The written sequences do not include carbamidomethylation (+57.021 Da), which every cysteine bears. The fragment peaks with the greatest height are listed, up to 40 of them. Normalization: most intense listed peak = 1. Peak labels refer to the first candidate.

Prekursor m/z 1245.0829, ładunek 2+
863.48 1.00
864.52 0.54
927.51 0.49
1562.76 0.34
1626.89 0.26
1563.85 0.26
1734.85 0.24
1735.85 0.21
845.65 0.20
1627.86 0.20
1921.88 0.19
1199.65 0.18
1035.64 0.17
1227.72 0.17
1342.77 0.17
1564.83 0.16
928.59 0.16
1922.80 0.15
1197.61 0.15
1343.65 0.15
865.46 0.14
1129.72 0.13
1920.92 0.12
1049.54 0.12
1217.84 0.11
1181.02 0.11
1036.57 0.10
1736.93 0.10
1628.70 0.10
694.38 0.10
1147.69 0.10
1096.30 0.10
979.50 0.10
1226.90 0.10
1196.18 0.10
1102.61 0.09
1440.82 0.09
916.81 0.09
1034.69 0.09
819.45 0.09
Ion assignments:
mz,ion
863.48,y8
1035.64,y10
1342.77,y13
1562.76,y15
1734.85,y17
1920.92,y18
927.51,b9
1147.69,b11
1626.89,b16
1129.72,b11-H2O
864.52,y8 iso1
928.59,b9 iso1
1036.57,y10 iso1
1343.65,y13 iso1
1563.85,y15 iso1
1627.86,b16 iso1
1735.85,y17 iso1
Proposed sequence: IPSASIWGN[+0.9840]GYSGYGN[+0.9840]GITNTTTR - 0.60 or IPSASIWGNGYSGYGN[+0.9840]GITN[+0.9840]TTTR - 0.15 or IPSASIWGN[+0.9840]GYSGYGNGITN[+0.9840]TTTR - 0.10
The fragments leave the site open.
From protein: SWI/SNF chromatin-remodeling complex subunit SNF5 (SNF5, P18480)
Position in protein: 402-425

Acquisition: organism=Saccharomyces cerevisiae. Experimental condition: material: Snf2-GFP affinity purification; extract: GFP nanobody pull-down, in-gel trypsin digest. Digestion: trypsin. The measurements were made on Orbitrap Fusion. Fragment tolerance: 0.5 m/z.